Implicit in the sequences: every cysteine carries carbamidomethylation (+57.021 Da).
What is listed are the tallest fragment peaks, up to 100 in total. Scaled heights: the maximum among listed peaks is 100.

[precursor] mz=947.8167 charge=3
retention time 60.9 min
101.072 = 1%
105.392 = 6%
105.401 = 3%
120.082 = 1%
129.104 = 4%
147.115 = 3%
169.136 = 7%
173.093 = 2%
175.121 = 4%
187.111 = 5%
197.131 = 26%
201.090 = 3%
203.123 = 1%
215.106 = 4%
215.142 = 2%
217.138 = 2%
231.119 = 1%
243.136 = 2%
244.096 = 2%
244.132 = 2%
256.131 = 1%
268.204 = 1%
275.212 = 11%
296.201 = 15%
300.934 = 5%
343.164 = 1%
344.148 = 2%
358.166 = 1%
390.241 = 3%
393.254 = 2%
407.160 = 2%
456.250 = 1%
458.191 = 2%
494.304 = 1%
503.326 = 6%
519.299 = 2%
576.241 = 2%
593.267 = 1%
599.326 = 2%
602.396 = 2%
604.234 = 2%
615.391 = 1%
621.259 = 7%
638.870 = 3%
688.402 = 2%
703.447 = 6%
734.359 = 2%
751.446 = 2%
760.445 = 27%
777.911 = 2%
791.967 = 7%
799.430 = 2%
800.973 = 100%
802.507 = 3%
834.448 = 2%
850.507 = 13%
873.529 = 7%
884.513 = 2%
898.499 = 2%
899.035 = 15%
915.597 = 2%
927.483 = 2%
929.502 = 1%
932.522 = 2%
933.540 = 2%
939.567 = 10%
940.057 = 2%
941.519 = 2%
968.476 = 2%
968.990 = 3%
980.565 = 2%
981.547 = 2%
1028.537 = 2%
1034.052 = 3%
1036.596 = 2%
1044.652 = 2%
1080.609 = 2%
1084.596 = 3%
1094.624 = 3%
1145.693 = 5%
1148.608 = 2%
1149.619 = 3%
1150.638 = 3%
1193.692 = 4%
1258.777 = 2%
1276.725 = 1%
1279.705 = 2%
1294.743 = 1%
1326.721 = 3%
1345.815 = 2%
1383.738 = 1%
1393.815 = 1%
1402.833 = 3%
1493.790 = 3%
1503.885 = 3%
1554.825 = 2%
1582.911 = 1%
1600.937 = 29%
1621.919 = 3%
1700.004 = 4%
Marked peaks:
175.12	y1+ +R
615.39	y5+
980.57	y8+ +HLD
1279.71	y11+ +GEL
1554.83	y14+ +SGM
777.91	y14++
834.45	y15++ +I
941.52	y17++ +TI
1034.05	y19++ +GQ
1084.60	y20++ +T
201.09	b2+ +AE
932.52	y17-H2O++
173.09	a2+
101.07	imm. Q
Leading candidate: AETDQETGQTIISGMGELHLDIIVDR (90%)
PTMs: none; Molecular formula: C119H197N33O45S; Theoretical neutral mass: 2840.3862 Da; Precursor mass error: +14.8 ppm; Share of listed intensity explained: 6%; Bond coverage: 10 of 25; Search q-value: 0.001; Protein's organism: Brochothrix thermosphacta; Measured neutral mass: 2840.428 Da; Order not fixed by the main ion series: A1-E2, T3-E6, G8-Q9, T10-I11, S13-M15, G16-L18, H19-D21, I22-D25
Apparently also in the isolation window: VPVPTGSLTELVTVLDKK, charge 2, m/z 948.57; its peaks: y1+ 147.12, b2+ 197.13, y2+ 275.21, b3+ 296.20, y3+ 390.24, b4+ 393.25, b5+ 494.30, y4+ 503.33, y5+ 602.40, y6+ 703.45, b8+ 751.45, y8+ 915.60, b11+ 1094.62, y10+ 1145.69, b12+ 1193.69, y11+ 1258.78, b13+ 1294.74, y12+ 1345.82, b14+ 1393.82, y13+ 1402.83, y14+ 1503.89, y15+ 1600.94, b16+ 1621.92, y16+ 1700.00

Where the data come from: Five meat-spoiling bacteria (Brochothrix thermosphacta and four lactic acid bacteria of the genera Carnobacterium and Leuconostoc) were grown in a meat simulation medium under constant aeration with air, 100% N2, 30% CO2/70% O2 or 30% CO2/70% N2. The study asks how oxygen and carbon dioxide reshape each species' proteome, using label-free quantitative proteomics of exponential-phase cells from triplicate cultures. Sample conditions: material: bacterial cells; medium: meat simulation medium; time: exponential growth phase. Enzymatic digestion was performed using trypsin. The peptide ions were fragmented by HCD; the mass spectrometer was Q Exactive HF-X.